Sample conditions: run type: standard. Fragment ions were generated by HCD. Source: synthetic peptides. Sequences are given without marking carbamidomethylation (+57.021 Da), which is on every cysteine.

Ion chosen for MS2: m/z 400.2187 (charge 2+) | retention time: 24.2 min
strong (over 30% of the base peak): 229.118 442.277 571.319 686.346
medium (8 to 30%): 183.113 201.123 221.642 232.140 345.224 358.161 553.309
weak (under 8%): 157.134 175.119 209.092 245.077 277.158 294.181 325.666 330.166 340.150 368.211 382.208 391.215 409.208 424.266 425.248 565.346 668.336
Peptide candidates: {"LDEPLGR": "confident"}
Modified residues: none; Bond coverage: 6 of 6; Measured neutral mass: 798.423 Da; Order not fixed by the main ion series: none
Peak labels:
- y1, 175.119
- a2, 201.123
- y4++, 221.642
- b2, 229.118
- y2, 232.140
- int DE, 245.077
- y5-H2O++, 277.158
- a3, 330.166
- b3-H2O, 340.150
- y3, 345.224
- b3, 358.161
- parent-H2O++, 391.215
- y4-H2O, 424.266
- y4-NH3, 425.248
- y4, 442.277
- y5-H2O, 553.309
- y5, 571.319
- y6-H2O, 668.336
- y6, 686.346